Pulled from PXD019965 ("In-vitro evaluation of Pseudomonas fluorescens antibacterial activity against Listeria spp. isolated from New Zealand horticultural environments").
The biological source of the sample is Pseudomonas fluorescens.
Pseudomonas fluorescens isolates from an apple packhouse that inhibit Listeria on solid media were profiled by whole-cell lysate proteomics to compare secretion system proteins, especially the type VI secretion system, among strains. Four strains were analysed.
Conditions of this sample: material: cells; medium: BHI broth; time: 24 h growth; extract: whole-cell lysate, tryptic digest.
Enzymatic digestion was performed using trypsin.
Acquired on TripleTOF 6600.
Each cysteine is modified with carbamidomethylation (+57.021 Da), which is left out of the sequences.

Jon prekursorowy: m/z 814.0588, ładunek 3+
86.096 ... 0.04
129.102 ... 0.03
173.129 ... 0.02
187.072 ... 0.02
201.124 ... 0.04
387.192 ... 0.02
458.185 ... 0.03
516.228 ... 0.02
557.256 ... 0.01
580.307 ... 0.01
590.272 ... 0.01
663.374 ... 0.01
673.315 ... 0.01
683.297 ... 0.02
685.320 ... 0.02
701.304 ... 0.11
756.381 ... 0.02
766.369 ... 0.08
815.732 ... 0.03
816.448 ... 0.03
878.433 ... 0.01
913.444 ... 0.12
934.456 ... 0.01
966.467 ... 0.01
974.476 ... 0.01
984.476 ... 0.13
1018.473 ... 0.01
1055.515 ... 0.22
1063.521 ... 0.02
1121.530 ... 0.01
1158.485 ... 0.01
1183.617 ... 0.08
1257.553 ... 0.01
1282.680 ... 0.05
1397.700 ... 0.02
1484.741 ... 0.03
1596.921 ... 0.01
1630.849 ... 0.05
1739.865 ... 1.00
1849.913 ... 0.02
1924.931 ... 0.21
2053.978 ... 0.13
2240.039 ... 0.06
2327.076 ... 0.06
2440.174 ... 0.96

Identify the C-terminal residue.
R, that is, arginine.

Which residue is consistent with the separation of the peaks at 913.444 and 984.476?
The gap comes to 71.032. The residue that fits is alanine (A), residue mass 71.037.

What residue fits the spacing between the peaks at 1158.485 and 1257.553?
Peak-to-peak difference 99.068; matches valine (V), residue mass 99.068.

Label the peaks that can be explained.
* 580.31 = y4
* 766.37 = y6
* 913.44 = y7
* 984.48 = y8
* 1055.52 = y9
* 1183.62 = y10
* 1282.68 = y11
* 1397.70 = y12
* 1484.74 = y13
* 1739.87 = y16
* 934.46 = y17²⁺
* 1924.93 = y18
* 2053.98 = y19
* 2240.04 = y21
* 2327.08 = y22
* 201.12 = b2
* 387.19 = b4
* 516.23 = b5
* 701.30 = b7
* 1158.49 = b12
* 1257.55 = b13
* 966.47 = y8-H2O
* 1849.91 = y17-H2O
* 1018.47 = y19-H2O²⁺
* 683.30 = b7-H2O
* 173.13 = a2
* 673.32 = a7
* 187.07 = int. GE
* 458.19 = int. PSASD
* 557.26 = int. PSASDV
* 86.10 = imm. L/I

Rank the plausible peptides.
#1 LSGEEGQPSASDVKAAFGEIEYR: 98%

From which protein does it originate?
Polyribonucleotide nucleotidyltransferase (pnp, A0A1B3CYH6), residues 282 to 304.